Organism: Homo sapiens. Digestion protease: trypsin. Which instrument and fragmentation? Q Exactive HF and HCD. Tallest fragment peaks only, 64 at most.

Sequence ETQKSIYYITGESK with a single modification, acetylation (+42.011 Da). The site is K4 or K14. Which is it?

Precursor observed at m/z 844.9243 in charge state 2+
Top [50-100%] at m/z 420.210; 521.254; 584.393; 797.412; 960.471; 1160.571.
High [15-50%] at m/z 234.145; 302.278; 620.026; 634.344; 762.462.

The modification is assigned to K4: ETQK[Acetyl]SIYYITGESK. The site that agrees with y5 at 521.254, y8 at 960.471 and y10 at 1160.571 is K4 and not K14.

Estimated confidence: 99%
Fragment annotation: y2 234.145 | y4 420.210 | y5 521.254 | y6 634.344 | y7 797.412 | y8 960.471 | y10 1160.571